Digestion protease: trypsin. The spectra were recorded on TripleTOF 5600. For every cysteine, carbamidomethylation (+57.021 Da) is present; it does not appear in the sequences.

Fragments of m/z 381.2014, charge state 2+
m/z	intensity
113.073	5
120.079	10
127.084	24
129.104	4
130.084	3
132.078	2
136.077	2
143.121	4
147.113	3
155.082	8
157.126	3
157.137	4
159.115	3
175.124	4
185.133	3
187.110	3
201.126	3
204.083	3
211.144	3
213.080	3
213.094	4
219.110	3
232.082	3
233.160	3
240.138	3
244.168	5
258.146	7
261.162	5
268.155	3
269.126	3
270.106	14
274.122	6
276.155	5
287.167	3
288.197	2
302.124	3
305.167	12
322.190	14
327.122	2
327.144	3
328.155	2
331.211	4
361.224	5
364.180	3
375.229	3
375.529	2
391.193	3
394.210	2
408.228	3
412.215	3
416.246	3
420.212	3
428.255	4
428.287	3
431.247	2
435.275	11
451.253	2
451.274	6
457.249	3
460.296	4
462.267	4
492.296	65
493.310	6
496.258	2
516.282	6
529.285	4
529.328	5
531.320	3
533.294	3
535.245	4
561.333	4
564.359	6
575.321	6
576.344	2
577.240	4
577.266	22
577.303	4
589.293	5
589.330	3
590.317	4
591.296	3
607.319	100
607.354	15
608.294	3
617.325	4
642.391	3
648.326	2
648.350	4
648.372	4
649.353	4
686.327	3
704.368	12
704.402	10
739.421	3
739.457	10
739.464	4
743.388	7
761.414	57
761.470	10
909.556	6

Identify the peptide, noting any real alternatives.
GPDGIFR
Est. probability: 95%

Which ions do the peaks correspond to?
  120.079 immonium F
  127.084 a2
  155.082 b2
  270.106 b3
  305.167 y2-NH3
  322.190 y2
  435.275 y3
  492.296 y4
  607.319 y5
  704.368 y6

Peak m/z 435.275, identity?
That's y3 at m/z 435.275, in other words the last 3 residues (IFR), charge 1+.